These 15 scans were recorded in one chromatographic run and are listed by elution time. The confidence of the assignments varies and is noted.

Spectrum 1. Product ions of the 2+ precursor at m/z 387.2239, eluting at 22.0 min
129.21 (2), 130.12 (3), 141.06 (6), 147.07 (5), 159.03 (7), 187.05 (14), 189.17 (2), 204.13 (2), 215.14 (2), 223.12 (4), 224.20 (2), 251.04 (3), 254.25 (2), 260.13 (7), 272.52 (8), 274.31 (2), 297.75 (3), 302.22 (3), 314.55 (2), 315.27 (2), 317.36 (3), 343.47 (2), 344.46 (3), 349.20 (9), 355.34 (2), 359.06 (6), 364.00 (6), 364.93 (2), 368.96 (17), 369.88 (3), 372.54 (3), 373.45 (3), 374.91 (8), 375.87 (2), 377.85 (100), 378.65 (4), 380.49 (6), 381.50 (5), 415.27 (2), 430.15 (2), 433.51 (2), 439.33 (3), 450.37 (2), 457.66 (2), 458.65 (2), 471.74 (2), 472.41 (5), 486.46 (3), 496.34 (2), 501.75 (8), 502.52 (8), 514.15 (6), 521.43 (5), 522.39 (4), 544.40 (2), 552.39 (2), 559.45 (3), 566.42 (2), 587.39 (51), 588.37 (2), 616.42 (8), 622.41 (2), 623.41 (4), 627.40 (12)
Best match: GEDLVIK
Estimated probability: 0.55
Other candidates: GELDVIK 0.35
Annotation (first sequence):
m/z 147.07: y1
m/z 260.13: y2
m/z 472.41: y4
m/z 587.39: y5
m/z 187.05: b2
m/z 302.22: b3
m/z 415.27: b4
m/z 514.15: b5
m/z 627.40: b6
m/z 159.03: a2
m/z 377.85: precursor-H2O++
m/z 588.37: y5 isotope

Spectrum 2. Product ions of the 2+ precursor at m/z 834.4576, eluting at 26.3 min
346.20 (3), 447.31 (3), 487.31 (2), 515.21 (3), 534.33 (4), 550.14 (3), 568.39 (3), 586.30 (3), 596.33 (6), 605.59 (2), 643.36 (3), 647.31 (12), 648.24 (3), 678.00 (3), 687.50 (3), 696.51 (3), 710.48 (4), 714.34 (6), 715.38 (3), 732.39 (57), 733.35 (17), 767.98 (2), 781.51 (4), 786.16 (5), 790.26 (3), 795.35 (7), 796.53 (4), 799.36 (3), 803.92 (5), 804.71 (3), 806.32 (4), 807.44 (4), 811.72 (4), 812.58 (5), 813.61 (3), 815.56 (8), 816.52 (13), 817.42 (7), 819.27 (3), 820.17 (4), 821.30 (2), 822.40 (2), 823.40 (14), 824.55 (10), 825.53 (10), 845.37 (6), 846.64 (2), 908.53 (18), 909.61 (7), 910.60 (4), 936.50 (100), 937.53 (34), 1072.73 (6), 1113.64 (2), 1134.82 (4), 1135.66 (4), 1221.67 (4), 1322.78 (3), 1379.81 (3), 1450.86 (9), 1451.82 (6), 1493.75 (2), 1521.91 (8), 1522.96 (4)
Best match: (+26)-ARAAAENIIPTSTGAAK
Estimated probability: 0.70
Annotation:
m/z 346.20: y4
m/z 447.31: y5
m/z 534.33: y6
m/z 732.39: y8
m/z 845.37: y9
m/z 1072.73: y11
m/z 596.33: b6
m/z 710.48: b7
m/z 823.40: b8
m/z 936.50: b9
m/z 1134.82: b11
m/z 1221.67: b12
m/z 1322.78: b13
m/z 1379.81: b14
m/z 1450.86: b15
m/z 1521.91: b16
m/z 714.34: y8-H2O
m/z 806.32: b8-NH3
m/z 568.39: a6
m/z 908.53: a9
m/z 733.35: y8 isotope
m/z 937.53: b9 isotope
m/z 1135.66: b11 isotope
m/z 1451.82: b15 isotope
m/z 1522.96: b16 isotope

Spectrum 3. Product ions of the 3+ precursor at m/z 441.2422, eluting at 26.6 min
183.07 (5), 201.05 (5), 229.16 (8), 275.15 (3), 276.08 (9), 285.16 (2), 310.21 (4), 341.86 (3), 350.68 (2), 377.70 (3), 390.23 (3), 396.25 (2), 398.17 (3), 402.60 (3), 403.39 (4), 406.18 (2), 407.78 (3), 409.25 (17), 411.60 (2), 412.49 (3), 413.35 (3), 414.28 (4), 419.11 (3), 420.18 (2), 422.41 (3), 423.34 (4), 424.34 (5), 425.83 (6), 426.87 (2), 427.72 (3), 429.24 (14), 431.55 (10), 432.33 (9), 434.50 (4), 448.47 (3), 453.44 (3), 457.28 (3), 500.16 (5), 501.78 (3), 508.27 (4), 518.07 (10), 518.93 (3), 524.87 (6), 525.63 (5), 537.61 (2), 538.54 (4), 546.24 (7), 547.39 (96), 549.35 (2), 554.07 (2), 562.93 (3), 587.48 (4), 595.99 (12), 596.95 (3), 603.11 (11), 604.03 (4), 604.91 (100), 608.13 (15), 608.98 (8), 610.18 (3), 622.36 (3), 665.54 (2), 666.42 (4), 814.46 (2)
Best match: LDSRLDNVVYK
Estimated probability: 0.99
Matched intensity: 50% | Source protein: Small ribosomal subunit protein uS4 (rpsD, P21466) | Residues: 90-100
Annotation:
m/z 310.21: y2
m/z 409.25: y3
m/z 508.27: y4
m/z 622.36: y5
m/z 547.39: y9++
m/z 604.91: y10++
m/z 229.16: b2
m/z 814.46: b7
m/z 595.99: y10-H2O++

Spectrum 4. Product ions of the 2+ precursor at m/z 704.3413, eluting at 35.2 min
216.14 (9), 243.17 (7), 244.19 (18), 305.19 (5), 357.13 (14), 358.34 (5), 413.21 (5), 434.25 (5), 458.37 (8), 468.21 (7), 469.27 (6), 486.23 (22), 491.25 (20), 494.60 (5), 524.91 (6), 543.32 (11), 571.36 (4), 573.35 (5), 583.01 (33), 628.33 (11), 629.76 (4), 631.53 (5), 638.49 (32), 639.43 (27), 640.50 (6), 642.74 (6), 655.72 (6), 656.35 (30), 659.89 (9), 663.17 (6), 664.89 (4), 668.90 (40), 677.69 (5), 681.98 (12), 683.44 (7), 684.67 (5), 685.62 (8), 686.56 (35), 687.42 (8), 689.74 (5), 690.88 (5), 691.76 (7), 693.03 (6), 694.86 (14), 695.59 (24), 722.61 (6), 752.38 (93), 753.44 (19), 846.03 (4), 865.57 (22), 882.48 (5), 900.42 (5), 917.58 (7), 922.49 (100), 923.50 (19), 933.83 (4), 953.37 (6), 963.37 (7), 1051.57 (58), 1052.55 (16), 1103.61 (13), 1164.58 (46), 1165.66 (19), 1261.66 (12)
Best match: GE(cam)LEGINFGESAK
Estimated probability: 0.55
Other candidates: (cam)-GELEGINFGESAK 0.15
Annotation (first sequence):
m/z 305.19: y3
m/z 434.25: y4
m/z 491.25: y5
m/z 638.49: y6
m/z 752.38: y7
m/z 865.57: y8
m/z 922.49: y9
m/z 1051.57: y10
m/z 1164.58: y11
m/z 583.01: y11++
m/z 244.19: b2
m/z 357.13: b3
m/z 486.23: b4
m/z 543.32: b5
m/z 656.35: b6
m/z 917.58: b8
m/z 1103.61: b10
m/z 1261.66: b12
m/z 468.21: b4-H2O
m/z 900.42: b8-NH3
m/z 216.14: a2
m/z 458.37: a4
m/z 628.33: a6
m/z 695.59: precursor-H2O++
m/z 753.44: y7 isotope
m/z 923.50: y9 isotope
m/z 1052.55: y10 isotope
m/z 1165.66: y11 isotope

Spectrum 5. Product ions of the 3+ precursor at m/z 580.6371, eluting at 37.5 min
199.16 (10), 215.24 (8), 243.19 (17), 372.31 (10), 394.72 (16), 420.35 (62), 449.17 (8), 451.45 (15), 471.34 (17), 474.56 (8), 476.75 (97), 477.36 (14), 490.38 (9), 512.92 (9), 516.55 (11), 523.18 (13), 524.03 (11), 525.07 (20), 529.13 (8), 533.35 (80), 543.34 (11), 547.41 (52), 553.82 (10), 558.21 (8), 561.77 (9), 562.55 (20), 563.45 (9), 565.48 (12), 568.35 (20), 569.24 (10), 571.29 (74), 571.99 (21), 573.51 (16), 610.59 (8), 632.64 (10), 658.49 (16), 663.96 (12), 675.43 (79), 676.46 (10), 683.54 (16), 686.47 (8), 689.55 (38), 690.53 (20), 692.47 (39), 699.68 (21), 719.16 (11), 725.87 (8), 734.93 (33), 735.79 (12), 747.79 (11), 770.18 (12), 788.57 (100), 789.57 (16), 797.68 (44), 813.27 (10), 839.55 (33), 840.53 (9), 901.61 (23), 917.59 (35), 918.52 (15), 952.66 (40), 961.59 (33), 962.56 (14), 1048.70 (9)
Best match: HESPQIFIIQN(deam)GEVK
Estimated probability: 0.95
Matched intensity: 52% | Source protein: Monothiol bacilliredoxin BrxC (brxC, P39914) | Residues: 76-90
Annotation:
m/z 547.41: y5
m/z 675.43: y6
m/z 788.57: y7
m/z 394.72: y7++
m/z 901.61: y8
m/z 1048.70: y9
m/z 525.07: y9++
m/z 692.47: b6
m/z 839.55: b7
m/z 420.35: b7++
m/z 952.66: b8
m/z 476.75: b8++
m/z 533.35: b9++
m/z 683.54: b12++
m/z 797.68: b14++
m/z 451.45: y8++ or b4
m/z 676.46: y6 isotope
m/z 789.57: y7 isotope
m/z 840.53: b7 isotope

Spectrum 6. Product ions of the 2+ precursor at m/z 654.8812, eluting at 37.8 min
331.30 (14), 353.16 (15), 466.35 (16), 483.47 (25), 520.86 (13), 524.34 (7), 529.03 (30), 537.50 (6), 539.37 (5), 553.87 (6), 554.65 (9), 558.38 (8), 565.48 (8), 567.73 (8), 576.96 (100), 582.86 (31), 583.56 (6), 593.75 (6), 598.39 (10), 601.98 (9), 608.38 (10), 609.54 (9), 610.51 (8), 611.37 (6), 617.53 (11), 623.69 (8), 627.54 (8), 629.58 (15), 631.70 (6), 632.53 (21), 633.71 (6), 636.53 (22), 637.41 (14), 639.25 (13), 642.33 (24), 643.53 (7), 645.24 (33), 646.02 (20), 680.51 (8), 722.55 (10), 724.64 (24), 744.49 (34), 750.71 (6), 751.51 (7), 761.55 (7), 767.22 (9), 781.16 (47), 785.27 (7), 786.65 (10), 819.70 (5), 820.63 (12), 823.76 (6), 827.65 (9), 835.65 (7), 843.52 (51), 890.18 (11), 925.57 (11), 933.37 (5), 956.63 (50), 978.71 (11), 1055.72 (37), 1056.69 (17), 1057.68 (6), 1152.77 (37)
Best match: (cam)-VPVIVDAGIGSPK
Estimated probability: 0.85
Matched intensity: 45% | Source protein: Thiazole synthase (thiG, O31618) | Residues: 179-191
Annotation:
m/z 331.30: y3
m/z 558.38: y6
m/z 629.58: y7
m/z 744.49: y8
m/z 843.52: y9
m/z 956.63: y10
m/z 1055.72: y11
m/z 1152.77: y12
m/z 576.96: y12++
m/z 353.16: b3
m/z 466.35: b4
m/z 565.48: b5
m/z 680.51: b6
m/z 751.51: b7
m/z 978.71: b10
m/z 483.47: y5-H2O
m/z 537.50: a5
m/z 1056.69: y11 isotope

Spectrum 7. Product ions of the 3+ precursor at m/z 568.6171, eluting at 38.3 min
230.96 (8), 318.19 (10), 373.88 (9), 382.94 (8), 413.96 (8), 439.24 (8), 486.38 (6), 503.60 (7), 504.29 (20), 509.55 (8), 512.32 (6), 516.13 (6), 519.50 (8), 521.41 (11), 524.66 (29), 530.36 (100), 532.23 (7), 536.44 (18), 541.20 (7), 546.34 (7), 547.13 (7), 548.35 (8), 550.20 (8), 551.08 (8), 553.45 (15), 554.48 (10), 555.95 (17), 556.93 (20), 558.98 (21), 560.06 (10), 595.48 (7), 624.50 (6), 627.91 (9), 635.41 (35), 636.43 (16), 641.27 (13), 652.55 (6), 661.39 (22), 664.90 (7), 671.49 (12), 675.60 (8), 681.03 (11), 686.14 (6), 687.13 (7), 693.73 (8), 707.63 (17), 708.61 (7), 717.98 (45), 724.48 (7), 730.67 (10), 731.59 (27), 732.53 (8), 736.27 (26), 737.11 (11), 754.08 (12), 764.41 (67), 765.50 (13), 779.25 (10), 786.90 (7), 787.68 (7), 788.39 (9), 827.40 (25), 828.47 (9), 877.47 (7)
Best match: (+26)-DKLEEWIEMSNRK
Estimated probability: 0.85
Matched intensity: 37% | Source protein: General stress protein 13 (yugI, P80870) | Residues: 113-125
Annotation:
m/z 504.29: y4
m/z 635.41: y5
m/z 318.19: y5++
m/z 764.41: y6
m/z 382.94: y6++
m/z 877.47: y7
m/z 439.24: y7++
m/z 532.23: y8++
m/z 661.39: y10++
m/z 717.98: y11++
m/z 512.32: b4
m/z 641.27: b5
m/z 827.40: b6
m/z 779.25: b12++
m/z 486.38: y4-H2O
m/z 373.88: y6-H2O++
m/z 636.43: y5 isotope
m/z 765.50: y6 isotope
m/z 828.47: b6 isotope

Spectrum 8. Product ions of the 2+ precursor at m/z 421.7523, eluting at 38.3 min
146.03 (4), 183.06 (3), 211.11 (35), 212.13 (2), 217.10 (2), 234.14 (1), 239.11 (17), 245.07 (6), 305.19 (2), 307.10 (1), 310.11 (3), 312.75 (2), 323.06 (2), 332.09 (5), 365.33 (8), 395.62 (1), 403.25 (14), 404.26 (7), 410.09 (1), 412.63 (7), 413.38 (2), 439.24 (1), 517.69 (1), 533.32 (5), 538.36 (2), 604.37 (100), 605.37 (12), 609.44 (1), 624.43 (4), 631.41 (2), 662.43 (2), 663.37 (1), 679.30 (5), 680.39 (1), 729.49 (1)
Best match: no reliable match

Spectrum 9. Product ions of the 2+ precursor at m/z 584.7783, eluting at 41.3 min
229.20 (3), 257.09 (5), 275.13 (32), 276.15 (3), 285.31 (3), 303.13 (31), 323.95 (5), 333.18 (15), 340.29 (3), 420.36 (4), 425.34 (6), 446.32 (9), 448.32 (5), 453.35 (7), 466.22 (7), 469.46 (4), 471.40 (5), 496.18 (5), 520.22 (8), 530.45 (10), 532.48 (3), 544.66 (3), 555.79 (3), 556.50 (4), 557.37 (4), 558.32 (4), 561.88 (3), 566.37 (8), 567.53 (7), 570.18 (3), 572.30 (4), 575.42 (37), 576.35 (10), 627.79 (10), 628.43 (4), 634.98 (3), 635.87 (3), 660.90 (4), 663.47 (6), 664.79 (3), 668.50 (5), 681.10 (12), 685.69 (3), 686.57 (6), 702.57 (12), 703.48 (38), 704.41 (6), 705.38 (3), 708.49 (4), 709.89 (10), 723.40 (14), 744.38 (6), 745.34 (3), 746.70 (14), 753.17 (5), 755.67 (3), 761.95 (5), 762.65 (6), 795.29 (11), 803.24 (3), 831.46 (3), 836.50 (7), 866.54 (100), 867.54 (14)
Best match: (+26)-EFYQEIGEK
Estimated probability: 0.65
Annotation:
m/z 333.18: y3
m/z 446.32: y4
m/z 575.42: y5
m/z 703.48: y6
m/z 866.54: y7
m/z 303.13: b2
m/z 466.22: b3
m/z 723.40: b5
m/z 836.50: b6
m/z 558.32: y5-NH3
m/z 285.31: b2-H2O
m/z 448.32: b3-H2O
m/z 275.13: a2
m/z 566.37: a4
m/z 704.41: y6 isotope
m/z 867.54: y7 isotope

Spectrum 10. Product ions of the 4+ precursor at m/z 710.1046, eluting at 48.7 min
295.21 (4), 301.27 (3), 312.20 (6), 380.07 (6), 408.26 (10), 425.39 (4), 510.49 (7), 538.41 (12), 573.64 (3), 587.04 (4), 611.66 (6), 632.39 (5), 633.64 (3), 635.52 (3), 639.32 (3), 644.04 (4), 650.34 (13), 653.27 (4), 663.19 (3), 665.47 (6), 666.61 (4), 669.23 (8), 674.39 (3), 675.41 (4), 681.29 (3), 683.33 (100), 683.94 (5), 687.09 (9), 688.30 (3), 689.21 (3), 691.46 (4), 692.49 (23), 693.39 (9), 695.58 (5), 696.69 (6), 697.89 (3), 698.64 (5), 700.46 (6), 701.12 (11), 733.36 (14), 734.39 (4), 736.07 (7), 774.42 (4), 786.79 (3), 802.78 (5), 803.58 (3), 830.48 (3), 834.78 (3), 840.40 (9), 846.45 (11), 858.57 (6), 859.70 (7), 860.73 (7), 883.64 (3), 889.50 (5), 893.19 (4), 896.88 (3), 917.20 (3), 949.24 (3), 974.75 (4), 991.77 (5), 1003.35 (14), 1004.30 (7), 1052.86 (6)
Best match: M(ox)NSLSLPHRYPFLFIDGVTDSEPGK as its M+1 isotope
Estimated probability: 0.90
Other candidates: M(ox)N(deam)SLSLPHRYPFLFIDGVTDSEPGK 0.10
Matched intensity: 17% | Source protein: Uncharacterized protein YcsD (ycsD, P42961) | Residues: 1-25
Annotation (first sequence):
m/z 301.27: y3
m/z 632.39: y6
m/z 733.36: y7
m/z 889.50: y9
m/z 650.34: b16+++
m/z 1003.35: b17++
m/z 669.23: b17+++
m/z 846.45: b22+++
m/z 734.39: y7 isotope

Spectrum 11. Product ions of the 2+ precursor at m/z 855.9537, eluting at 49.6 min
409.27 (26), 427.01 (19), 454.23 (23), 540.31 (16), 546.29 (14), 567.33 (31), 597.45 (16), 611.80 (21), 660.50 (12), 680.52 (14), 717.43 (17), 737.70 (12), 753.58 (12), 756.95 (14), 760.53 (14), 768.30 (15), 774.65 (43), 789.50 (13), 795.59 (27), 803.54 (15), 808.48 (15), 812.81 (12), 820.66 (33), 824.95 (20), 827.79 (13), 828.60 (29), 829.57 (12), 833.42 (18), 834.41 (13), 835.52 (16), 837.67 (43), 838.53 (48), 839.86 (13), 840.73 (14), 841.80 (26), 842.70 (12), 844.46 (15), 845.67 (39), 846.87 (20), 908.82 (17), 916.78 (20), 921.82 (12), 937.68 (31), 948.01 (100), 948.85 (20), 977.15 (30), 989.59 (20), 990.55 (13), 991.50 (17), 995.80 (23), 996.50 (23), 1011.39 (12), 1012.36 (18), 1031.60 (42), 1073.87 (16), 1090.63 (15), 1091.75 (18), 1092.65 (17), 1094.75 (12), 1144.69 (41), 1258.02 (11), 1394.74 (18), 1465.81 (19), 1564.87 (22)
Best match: (+26)-LANEILDAANNTGAAVK
Estimated probability: 0.85
Matched intensity: 34% | Source protein: Small ribosomal subunit protein uS7 (rpsG, P21469) | Residues: 120-136
Annotation:
m/z 546.29: y6
m/z 660.50: y7
m/z 774.65: y8
m/z 845.67: y9
m/z 916.78: y10
m/z 1031.60: y11
m/z 1144.69: y12
m/z 1258.02: y13
m/z 454.23: b4
m/z 567.33: b5
m/z 680.52: b6
m/z 795.59: b7
m/z 937.68: b9
m/z 1394.74: b14
m/z 1465.81: b15
m/z 1564.87: b16
m/z 828.60: y9-NH3
m/z 829.57: y9-NH3 isotope
m/z 846.87: y9 isotope

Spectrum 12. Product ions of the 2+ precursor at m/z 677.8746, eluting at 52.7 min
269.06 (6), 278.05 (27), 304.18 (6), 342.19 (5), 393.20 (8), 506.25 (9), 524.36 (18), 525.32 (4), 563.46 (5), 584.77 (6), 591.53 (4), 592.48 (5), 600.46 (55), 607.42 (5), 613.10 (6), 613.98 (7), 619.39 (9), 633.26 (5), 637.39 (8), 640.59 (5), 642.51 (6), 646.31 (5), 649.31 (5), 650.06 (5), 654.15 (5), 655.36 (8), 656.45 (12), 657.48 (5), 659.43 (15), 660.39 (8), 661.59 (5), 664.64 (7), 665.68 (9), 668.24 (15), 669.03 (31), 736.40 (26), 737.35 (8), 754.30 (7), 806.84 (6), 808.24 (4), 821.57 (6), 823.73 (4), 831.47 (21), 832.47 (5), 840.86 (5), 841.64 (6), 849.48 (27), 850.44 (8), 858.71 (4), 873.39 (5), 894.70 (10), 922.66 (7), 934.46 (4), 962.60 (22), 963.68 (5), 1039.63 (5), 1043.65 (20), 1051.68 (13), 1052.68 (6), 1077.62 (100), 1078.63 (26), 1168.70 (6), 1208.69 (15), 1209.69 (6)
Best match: (+26)-ERPDLVLLDMK
Estimated probability: 0.65
Annotation:
m/z 278.05: y2
m/z 393.20: y3
m/z 619.39: y5
m/z 1043.65: y9
m/z 600.46: y10++
m/z 524.36: b4
m/z 637.39: b5
m/z 736.40: b6
m/z 849.48: b7
m/z 962.60: b8
m/z 1077.62: b9
m/z 1208.69: b10
m/z 506.25: y4 or b4-H2O
m/z 831.47: y7 or b7-H2O
m/z 669.03: precursor-H2O++
m/z 525.32: b4 isotope
m/z 737.35: b6 isotope
m/z 850.44: b7 isotope
m/z 963.68: b8 isotope
m/z 1078.63: b9 isotope
m/z 1209.69: b10 isotope

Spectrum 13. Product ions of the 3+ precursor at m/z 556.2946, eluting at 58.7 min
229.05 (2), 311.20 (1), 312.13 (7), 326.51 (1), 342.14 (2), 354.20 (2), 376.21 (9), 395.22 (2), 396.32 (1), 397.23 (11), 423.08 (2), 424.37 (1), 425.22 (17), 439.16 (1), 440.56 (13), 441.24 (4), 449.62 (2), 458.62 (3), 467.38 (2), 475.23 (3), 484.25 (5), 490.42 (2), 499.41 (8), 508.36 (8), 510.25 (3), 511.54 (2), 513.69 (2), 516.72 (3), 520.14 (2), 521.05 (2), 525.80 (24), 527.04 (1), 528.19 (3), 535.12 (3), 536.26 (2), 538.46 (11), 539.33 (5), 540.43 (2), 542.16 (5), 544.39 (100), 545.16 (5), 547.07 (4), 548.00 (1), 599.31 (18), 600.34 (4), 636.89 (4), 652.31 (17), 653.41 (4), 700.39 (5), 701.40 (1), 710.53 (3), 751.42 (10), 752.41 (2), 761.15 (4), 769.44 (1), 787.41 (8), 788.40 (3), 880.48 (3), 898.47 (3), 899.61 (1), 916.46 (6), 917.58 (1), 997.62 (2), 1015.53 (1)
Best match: (+26)-QGVEIVVESTGFFTK
Estimated probability: 0.85
Matched intensity: 41% | Source protein: Glyceraldehyde-3-phosphate dehydrogenase 1 (gapA, P09124) | Residues: 88-102
Annotation:
m/z 395.22: y3
m/z 599.31: y5
m/z 700.39: y6
m/z 787.41: y7
m/z 916.46: y8
m/z 1015.53: y9
m/z 508.36: y9++
m/z 652.31: b6
m/z 751.42: b7
m/z 376.21: b7++
m/z 880.48: b8
m/z 440.56: b8++
m/z 484.25: b9++
m/z 636.89: b12++
m/z 710.53: b13++
m/z 898.47: y8-H2O
m/z 475.23: b9-H2O++
m/z 525.80: b10-H2O++
m/z 600.34: y5 isotope
m/z 653.41: b6 isotope
m/z 701.40: y6 isotope
m/z 752.41: b7 isotope
m/z 788.40: y7 isotope
m/z 899.61: y8-H2O isotope
m/z 917.58: y8 isotope

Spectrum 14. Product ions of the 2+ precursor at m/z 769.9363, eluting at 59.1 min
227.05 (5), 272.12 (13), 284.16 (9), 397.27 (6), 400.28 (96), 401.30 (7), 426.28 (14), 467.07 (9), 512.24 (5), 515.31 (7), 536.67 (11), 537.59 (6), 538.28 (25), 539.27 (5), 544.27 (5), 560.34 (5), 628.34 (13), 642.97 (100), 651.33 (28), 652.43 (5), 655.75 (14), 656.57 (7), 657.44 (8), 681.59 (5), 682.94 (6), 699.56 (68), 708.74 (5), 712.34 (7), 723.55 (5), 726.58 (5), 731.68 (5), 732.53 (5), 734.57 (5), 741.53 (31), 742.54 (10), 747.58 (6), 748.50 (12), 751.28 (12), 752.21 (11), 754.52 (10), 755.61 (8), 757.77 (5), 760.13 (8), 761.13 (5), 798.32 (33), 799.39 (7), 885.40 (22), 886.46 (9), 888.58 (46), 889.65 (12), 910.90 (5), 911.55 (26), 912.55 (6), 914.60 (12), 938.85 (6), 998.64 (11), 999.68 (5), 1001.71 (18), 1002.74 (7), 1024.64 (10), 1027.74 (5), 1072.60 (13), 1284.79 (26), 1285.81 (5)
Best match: (+26)-DLPDALFIIDPRK
Estimated probability: 0.90
Matched intensity: 66% | Source protein: Small ribosomal subunit protein uS2 (rpsB, P21464) | Residues: 156-168
Annotation:
m/z 400.28: y3
m/z 515.31: y4
m/z 628.34: y5
m/z 741.53: y6
m/z 888.58: y7
m/z 1001.71: y8
m/z 1072.60: y9
m/z 1284.79: y11
m/z 642.97: y11++
m/z 699.56: y12++
m/z 538.28: b5
m/z 651.33: b6
m/z 798.32: b7
m/z 911.55: b8
m/z 1024.64: b9
m/z 723.55: y6-H2O
m/z 401.30: y3 isotope
m/z 539.27: b5 isotope
m/z 652.43: b6 isotope
m/z 742.54: y6 isotope
m/z 799.39: b7 isotope
m/z 889.65: y7 isotope
m/z 912.55: b8 isotope
m/z 1002.74: y8 isotope
m/z 1285.81: y11 isotope

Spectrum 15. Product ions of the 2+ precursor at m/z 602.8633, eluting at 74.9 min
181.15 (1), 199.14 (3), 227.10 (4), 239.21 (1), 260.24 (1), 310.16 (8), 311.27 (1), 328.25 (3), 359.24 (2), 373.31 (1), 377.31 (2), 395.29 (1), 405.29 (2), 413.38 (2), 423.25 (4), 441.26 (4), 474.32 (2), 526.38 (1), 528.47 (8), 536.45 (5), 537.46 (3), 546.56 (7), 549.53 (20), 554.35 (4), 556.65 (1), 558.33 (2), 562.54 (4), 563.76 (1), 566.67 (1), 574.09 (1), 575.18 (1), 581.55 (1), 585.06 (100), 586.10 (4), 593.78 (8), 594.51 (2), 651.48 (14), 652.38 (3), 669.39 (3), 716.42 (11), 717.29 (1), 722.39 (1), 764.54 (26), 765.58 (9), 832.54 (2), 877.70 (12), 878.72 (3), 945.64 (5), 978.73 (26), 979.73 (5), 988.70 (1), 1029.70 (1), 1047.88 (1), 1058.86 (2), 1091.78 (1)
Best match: no peptide assigned

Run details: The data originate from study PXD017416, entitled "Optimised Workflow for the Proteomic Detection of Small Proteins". Biological source: Bacillus subtilis subsp. subtilis str. 168. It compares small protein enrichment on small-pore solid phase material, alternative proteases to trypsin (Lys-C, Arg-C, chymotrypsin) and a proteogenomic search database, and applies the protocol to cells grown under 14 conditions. The sample: strain: 168 trp+; material: cells (intracellular proteins); extract: Lys-C digest; method: LTQ Orbitrap Elite, CID. Protease used: trypsin. Acquired with CID fragmentation. Low-resolution MS/MS; allow 0.5 m/z on fragment masses.